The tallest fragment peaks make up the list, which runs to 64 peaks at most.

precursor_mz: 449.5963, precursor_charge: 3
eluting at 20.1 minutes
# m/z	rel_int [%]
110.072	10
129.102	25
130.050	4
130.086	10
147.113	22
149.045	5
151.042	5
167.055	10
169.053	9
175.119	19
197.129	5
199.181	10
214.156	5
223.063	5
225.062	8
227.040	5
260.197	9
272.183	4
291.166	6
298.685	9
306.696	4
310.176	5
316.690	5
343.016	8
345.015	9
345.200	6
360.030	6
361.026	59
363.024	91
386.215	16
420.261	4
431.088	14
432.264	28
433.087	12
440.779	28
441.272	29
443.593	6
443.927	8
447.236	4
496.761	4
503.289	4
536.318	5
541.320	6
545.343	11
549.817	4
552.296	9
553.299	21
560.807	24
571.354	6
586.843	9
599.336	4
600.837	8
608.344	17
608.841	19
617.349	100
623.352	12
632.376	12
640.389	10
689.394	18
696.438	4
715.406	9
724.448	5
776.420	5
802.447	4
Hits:
- ILRTSSGSIREK, highly likely, 95%
Modifications: none
Elemental formula: C56H103N19O19
Theoretical neutral mass: 1345.7678 Da
Mass error: -0.5 ppm
Cleavages seen: 9 of 11
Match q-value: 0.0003
Source protein: Protein FAM98A (Fam98a, Q3TJZ6)
Precursor neutral mass: 1345.767 Da
Order taken from the database: R3-S5
Fragment annotation: 147.11: y1; 432.26: y3; 545.34: y4; 632.38: y5; 316.69: y5 2+; 689.39: y6; 345.20: y6 2+; 776.42: y7; 560.81: y10 2+; 617.35: y11 2+; 571.35: b5; 715.41: b7; 802.45: b8; 536.32: b10 2+; 600.84: b11 2+; 129.10: y1-H2O; 130.09: y1-NH3; 552.30: y10-NH3 2+; 608.34: y11-H2O 2+; 608.84: y11-NH3 2+; 640.39: b6-H2O; 199.18: a2; 443.59: prec-H2O 3+; 443.93: prec-NH3 3+

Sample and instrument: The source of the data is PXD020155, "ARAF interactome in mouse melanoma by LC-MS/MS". The sample derives from Mus musculus. Conditions of this sample: strain: NRAS-mutated mouse melanoma cells; material: cultured melanoma cells; medium: HAM F-12 with 10% fetal bovine serum; extract: anti-ARAF immunoprecipitation, on-bead tryptic digest. Protease for the digest: trypsin. How were the spectra acquired? On Q Exactive HF-X, using HCD.